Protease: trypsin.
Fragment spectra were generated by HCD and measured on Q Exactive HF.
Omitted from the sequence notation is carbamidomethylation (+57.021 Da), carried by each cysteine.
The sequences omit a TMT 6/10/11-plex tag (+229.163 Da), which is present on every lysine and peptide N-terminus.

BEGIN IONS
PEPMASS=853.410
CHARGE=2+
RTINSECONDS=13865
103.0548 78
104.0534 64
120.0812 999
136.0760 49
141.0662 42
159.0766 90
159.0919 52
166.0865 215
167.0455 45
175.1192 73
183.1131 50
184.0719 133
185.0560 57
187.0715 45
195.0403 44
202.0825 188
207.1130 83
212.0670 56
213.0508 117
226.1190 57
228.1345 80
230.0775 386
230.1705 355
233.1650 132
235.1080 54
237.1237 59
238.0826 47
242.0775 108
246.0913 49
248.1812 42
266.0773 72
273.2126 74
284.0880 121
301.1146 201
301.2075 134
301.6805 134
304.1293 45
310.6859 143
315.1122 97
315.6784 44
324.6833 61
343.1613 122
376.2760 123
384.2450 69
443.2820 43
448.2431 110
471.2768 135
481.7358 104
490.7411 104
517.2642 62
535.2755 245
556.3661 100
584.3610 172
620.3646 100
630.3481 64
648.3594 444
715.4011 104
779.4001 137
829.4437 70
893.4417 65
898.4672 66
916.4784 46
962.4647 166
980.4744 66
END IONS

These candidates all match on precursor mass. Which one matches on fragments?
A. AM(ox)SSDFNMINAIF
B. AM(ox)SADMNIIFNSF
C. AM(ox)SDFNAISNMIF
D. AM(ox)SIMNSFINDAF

D, AM(ox)SIMNSFINDAF. b and y ion matches: 4 for A, 4 for B, 4 for C and 9 for D.

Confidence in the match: 0.99
Fragment assignments: {"104.05": "M immonium", "120.08": "F immonium", "166.09": "y1", "230.17": "cleaved tag", "237.12": "y2", "273.21": "a1", "301.11": "NDA internal", "301.21": "b1", "343.16": "IND internal", "384.25": "b2-CH4SO", "448.24": "b2", "471.28": "b3-CH4SO", "517.26": "b3-H2O", "535.28": "b3", "584.36": "b4-CH4SO", "620.36": "a4", "630.35": "b4-H2O", "648.36": "b4", "715.40": "b5-CH4SO", "779.40": "b5", "829.44": "b6-CH4SO", "893.44": "b6", "916.48": "b7-CH4SO", "962.46": "b7-H2O", "980.47": "b7"}